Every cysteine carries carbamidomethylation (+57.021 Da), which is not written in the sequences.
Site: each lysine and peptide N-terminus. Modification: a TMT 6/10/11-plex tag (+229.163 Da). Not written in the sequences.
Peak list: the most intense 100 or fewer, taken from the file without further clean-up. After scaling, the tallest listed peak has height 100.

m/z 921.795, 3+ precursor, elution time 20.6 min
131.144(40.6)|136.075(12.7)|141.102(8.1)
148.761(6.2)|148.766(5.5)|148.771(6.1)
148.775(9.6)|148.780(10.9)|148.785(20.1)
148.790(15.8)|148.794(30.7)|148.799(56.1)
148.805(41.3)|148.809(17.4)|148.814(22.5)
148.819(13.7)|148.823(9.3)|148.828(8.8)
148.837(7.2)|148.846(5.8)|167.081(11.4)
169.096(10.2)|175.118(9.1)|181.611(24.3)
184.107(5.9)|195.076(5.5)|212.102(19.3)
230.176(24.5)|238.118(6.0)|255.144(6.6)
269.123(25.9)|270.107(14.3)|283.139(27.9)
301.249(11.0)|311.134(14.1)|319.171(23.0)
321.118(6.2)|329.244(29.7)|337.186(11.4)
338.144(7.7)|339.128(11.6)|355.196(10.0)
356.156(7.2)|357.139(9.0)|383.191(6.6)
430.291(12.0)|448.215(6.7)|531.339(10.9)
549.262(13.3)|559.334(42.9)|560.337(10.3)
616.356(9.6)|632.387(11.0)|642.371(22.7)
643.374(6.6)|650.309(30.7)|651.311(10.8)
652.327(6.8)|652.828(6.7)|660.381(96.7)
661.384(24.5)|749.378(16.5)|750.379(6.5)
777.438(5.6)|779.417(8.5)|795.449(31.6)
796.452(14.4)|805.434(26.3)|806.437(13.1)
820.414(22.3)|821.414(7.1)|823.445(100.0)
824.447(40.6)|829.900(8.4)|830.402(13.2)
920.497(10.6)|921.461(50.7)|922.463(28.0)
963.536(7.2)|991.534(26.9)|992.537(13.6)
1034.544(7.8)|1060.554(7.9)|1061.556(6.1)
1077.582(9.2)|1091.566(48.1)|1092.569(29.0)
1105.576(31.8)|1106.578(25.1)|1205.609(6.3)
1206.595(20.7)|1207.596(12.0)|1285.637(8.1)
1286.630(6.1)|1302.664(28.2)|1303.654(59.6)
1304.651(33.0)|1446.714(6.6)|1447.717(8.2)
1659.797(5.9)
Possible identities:
1. VTETYPANPNGSPN[+0.9840]GITAVTTESGR - 60%
2. VTETYPANPN[+0.9840]GSPNGITAVTTESGR - 35%
Same sequence; the site is what is uncertain.
Taxon: Escherichia coli
Precursor neutral mass: 2762.363 Da
Peak annotations, taking the likeliest candidate: 131.144 = reporter ion, 136.075 = immonium Y, 141.102 = PA-CO internal, 169.096 = PA internal, 175.118 = y1, 184.107 = NP-CO internal, 212.102 = NP internal, 269.123 = PNG internal, 270.107 = PN[+0.9840]G internal, 283.139 = PAN internal, 301.249 = a1, 319.171 = y3, 329.244 = b1, 356.156 = PNGS internal, 357.139 = GSPN[+0.9840] internal, 383.191 = PN[+0.9840]GI internal, 430.291 = b2, 448.215 = y4, 531.339 = a3, 549.262 = y5, 559.334 = b3, 560.337 = b3 M+1, 642.371 = b4-H2O, 643.374 = b4-H2O M+1, 650.309 = y6, 651.311 = y6 M+1, 652.327 = y13(2+), 652.828 = y13(2+) M+1, 660.381 = b4, 661.384 = b4 M+1, 749.378 = y7, 750.379 = y7 M+1, 795.449 = a5, 796.452 = a5 M+1, 805.434 = b5-H2O, 806.437 = b5-H2O M+1, 820.414 = y8, 821.414 = y8 M+1, 823.445 = b5, 824.447 = b5 M+1, 829.900 = y17(2+), 830.402 = y17(2+) M+1, 963.536 = a7, 991.534 = b7, 992.537 = b7 M+1, 1034.544 = y10, 1077.582 = a8, 1091.566 = y11, 1092.569 = y11 M+1, 1105.576 = b8, 1106.578 = b8 M+1, 1206.595 = y12, 1207.596 = y12 M+1, 1285.637 = y13-H2O, 1286.630 = y13-H2O M+1, 1303.654 = y13, 1304.651 = y13 M+1, 1447.717 = y15

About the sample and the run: This sample is of Escherichia coli origin. Conditions of this sample: strain: DH5-alpha; material: cell lysate digest; medium: LB broth. Digest: trypsin. The measurements used Orbitrap Fusion as the mass spectrometer and HCD for fragmentation.